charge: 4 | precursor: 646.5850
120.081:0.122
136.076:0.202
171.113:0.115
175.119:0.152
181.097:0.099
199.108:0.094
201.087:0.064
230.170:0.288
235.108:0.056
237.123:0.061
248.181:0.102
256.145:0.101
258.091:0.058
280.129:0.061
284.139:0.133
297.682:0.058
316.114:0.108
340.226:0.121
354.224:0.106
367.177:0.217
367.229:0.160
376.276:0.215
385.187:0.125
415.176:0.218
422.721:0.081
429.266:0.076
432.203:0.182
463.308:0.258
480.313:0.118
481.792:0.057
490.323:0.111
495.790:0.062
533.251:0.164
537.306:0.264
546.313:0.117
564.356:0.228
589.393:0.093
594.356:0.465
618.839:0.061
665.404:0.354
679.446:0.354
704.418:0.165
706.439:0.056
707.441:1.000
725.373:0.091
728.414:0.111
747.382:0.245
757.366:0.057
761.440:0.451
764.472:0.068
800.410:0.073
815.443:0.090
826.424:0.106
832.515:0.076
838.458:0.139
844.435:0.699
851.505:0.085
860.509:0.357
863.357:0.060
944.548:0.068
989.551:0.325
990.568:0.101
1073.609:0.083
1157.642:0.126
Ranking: {"[TMT6plex]-HLGGIPWTYAEDAVPTLTPC[Carbamidomethyl]R": "confident, 99%"}
Modified residues: a TMT 6/10/11-plex tag on the N-terminus and carbamidomethylation on C20; Formula: C114[13C]4H180N29[15N]O33S; Calculated monoisotopic mass: 2582.3154 Da; Share of listed intensity explained: 60%; Bonds covered: 11 of 20; Protein: Cytochrome b-c1 complex subunit 1, mitochondrial (UQCRC1, P31930); Order not fixed by the main ion series: P6-W7, Y9-V14, T16-L17, P19-C20
Peak identities: b5 707.441, y7 844.435, b4 594.356, a5 679.446, tag ion 230.170, b8-18^2+ 537.306, y6 747.382, y3-17 415.176, PWT-18 internal 367.177, immonium Y 136.076, y3 432.203, y4 533.251, b1 367.229, y1 175.119, PW internal 284.139, PWT internal 385.187, b2 480.313, b8^2+ 546.313, LG internal 171.113, AED internal 316.114, b5^2+ 354.224, y7-18 826.424, b7 990.568, PW-28 internal 256.145, PT-18 internal 181.097, PT internal 199.108, b8-18 1073.609, y7^2+ 422.721, AE internal 201.087, b7^2+ 495.790, b9-18^2+ 618.839, PC[Carbamidomethyl] internal 258.091, b4^2+ 297.682, YA internal 235.108

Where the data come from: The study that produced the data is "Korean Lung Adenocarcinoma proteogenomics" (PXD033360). The specimen is from Homo sapiens. Sample conditions: material: lung tissue; clinical group: never-smoker lung adenocarcinoma without EGFR or ALK alteration; extract: tryptic peptides, high-pH reversed-phase fraction, global proteome; fraction: 6. Enzyme used for proteolysis: trypsin. Setup: Q Exactive, HCD.